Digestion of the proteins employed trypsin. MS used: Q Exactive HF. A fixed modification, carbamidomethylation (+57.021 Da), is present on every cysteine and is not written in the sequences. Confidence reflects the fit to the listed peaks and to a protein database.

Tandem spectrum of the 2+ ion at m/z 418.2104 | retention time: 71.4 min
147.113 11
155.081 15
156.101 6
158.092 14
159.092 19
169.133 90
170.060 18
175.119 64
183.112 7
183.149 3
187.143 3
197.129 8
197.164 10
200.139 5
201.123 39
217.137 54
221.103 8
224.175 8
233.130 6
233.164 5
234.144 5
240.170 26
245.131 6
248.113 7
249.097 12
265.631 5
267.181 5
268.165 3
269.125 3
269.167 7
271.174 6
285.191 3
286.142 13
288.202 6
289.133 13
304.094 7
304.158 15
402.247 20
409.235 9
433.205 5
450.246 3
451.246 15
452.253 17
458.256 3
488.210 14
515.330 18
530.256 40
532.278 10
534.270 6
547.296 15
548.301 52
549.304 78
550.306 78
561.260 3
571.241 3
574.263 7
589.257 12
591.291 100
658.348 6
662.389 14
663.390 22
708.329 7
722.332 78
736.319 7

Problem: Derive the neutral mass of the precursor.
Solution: Evaluating 2 × (m/z − 1.00728) gives 834.406 Da.

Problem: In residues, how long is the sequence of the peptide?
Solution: The peptide has 7 residues.

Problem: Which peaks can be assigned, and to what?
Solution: 591.291 y5 | 722.332 y6 | 175.119 y1 | 217.137 a2 | 158.092 y1-NH3 | 286.142 int. GDL | 289.133 y2-NH3 | 574.263 y5-NH3 | 304.094 int. MGD | 245.131 b2 | 534.270 y4

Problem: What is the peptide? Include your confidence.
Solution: IMGDLMR 99%

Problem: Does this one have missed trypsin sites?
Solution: It has none.

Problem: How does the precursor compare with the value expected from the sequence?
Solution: From the calculated m/z, 418.2119, an error of -3.5 ppm follows.